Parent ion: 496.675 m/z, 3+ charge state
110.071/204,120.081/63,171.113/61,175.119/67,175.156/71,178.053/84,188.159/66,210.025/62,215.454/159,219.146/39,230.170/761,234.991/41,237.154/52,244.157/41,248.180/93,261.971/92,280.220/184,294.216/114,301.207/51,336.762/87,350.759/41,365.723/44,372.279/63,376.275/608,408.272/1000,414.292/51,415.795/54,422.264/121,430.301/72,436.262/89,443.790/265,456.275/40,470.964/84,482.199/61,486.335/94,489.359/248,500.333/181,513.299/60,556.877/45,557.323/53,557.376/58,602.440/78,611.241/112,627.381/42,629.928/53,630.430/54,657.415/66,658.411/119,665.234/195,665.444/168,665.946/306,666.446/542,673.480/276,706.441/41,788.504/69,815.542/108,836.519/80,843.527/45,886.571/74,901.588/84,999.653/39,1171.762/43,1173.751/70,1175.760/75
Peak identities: 376.275 [y1]; 489.359 [y2]; 602.440 [y3]; 673.480 [y4]; 788.504 [y5]; 901.588 [y6]; 294.216 [b1^2]; 350.759 [b2^2]; 815.542 [b3]; 408.272 [b3^2]; 886.571 [b4]; 443.790 [b4^2]; 999.653 [b5]; 500.333 [b5^2]; 556.877 [b6^2]; 230.170 [whole tag]; 557.376 [b6^2 M+1]
Matches: {"(+229.16)-K(+229.16)IDAIIK(+229.16)": "50%", "(+229.16)-K(+229.16)LDAILK(+229.16)": "50%"}
Neutral mass: 1487.003 Da

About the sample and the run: Peptides were generated by digestion with trypsin.